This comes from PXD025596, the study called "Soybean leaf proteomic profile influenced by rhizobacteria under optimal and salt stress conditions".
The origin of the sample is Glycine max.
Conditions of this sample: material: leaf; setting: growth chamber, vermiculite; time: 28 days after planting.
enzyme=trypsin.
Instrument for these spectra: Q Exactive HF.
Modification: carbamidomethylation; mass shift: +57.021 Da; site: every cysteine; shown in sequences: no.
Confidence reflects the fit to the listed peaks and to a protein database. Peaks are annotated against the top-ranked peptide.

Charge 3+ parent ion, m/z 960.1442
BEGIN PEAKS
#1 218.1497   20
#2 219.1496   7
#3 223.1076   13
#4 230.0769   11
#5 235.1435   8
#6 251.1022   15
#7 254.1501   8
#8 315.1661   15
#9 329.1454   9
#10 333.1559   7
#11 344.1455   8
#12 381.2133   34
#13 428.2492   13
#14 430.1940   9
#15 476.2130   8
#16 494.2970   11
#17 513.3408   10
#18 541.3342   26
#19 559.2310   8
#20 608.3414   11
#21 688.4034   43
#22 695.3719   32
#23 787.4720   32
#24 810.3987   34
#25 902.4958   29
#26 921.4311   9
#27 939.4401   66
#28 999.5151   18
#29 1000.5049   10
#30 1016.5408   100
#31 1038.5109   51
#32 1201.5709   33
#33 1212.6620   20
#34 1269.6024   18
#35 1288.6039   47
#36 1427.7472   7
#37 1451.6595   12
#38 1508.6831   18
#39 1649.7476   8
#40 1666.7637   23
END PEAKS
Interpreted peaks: [(218.1497, "y2"), (381.2133, "y3"), (494.2970, "y4"), (608.3414, "y5"), (695.3719, "y6"), (810.3987, "y7"), (939.4401, "y8"), (1038.5109, "y9"), (1201.5709, "y10"), (1288.6039, "y11"), (1451.6595, "y12"), (1508.6831, "y13"), (1666.7637, "y15"), (315.1661, "b3"), (428.2492, "b4"), (541.3342, "b5"), (688.4034, "b6"), (787.4720, "b7"), (902.4958, "b8"), (1016.5408, "b9"), (1212.6620, "b11"), (1427.7472, "b14"), (921.4311, "y8-H2O"), (999.5151, "b9-NH3"), (513.3408, "a5"), (223.1076, "YS-CO internal"), (230.0769, "DN internal"), (251.1022, "YS internal"), (254.1501, "PVG internal"), (329.1454, "VDN internal"), (344.1455, "VED internal"), (430.1940, "DSNL internal"), (476.2130, "FVDN internal")]
Best candidate: KADLLFVDNPVGTGYSYVEDSNLYAK (0.99)
Modified residues: none
Molecular formula: C131H196N30O43
Share of listed intensity explained: 92%
Bond coverage: 20 of 25
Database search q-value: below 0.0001
Precursor neutral mass: 2877.411 Da